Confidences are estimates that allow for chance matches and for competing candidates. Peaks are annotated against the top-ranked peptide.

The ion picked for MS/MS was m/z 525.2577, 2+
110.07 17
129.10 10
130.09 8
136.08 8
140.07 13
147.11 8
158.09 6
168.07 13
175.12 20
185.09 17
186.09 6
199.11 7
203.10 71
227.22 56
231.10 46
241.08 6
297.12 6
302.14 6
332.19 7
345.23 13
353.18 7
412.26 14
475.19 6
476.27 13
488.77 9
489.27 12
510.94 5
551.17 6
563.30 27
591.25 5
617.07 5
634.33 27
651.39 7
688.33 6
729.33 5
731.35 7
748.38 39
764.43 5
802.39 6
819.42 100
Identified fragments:
175.12: y1 +R
345.23: y3 +AV
476.27: y4 +M
563.30: y5 +S
634.33: y6 +A
748.38: y7 +N
819.42: y8 +A
231.10: b2 +TE
302.14: b3 +A
158.09: y1-NH3
731.35: y7-NH3
802.39: y8-NH3
203.10: a2
186.09: int. AN
Possible sequences: {"TEANASMAVR": "99%"}
Molecular formula: C41H72N14O16S
Theoretical neutral mass: 1048.4971 Da
Mass error: +3.5 ppm
Order not shown by the fragments: T1-E2, A8-V9

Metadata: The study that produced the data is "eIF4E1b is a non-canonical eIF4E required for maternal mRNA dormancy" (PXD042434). The sample material stems from Danio rerio. Anti-GFP agarose immunoprecipitation from oocyte or embryo lysates, on-bead tryptic digestion; nanoLC (PepMap C18, 120 min gradient) on Orbitrap Exploris 480 or Orbitrap Eclipse with FAIMS, data-dependent acquisition. The digesting enzyme was trypsin. Fragmentation | HCD.